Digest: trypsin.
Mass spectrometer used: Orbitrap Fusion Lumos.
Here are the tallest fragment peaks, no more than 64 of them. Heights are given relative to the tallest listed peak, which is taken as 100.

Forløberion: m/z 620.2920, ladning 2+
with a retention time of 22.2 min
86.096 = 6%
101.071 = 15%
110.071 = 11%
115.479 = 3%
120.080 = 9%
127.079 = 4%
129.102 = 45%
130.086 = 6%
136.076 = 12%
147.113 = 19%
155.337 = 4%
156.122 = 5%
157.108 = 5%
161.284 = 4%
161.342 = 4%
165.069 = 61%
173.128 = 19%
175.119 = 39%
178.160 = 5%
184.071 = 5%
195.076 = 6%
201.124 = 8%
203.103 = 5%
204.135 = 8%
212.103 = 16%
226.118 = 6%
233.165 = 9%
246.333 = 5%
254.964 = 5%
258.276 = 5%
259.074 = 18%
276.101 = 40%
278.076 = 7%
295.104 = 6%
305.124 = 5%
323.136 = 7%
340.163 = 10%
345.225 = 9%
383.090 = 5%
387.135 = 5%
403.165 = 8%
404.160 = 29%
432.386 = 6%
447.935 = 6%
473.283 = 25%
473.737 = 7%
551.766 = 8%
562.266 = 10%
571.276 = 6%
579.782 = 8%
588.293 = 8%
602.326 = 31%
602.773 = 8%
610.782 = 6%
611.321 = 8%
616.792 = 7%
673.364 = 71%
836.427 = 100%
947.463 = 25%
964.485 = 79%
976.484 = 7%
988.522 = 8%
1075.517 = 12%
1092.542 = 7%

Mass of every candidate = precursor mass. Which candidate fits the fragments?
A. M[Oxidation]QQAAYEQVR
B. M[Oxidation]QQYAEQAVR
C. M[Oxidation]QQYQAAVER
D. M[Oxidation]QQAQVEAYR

Answer: B, M[Oxidation]QQYAEQAVR. Matched b and y ions stand at 6 for A, 10 for B, 7 for C and 6 for D.

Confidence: 99%
Labelled peaks:
  175.12 y1
  345.23 y3
  473.28 y4
  602.33 y5
  673.36 y6
  836.43 y7
  964.49 y8
  1092.54 y9
  276.10 b2
  404.16 b3
  157.11 y1-H2O
  947.46 y8-NH3
  473.74 y8-H2O^2+
  1075.52 y9-NH3
  212.10 b2-CH4SO
  259.07 b2-NH3
  340.16 b3-CH4SO
  387.14 b3-NH3
  588.29 p-CH4SO^2+
  101.07 Q immonium
  136.08 Y immonium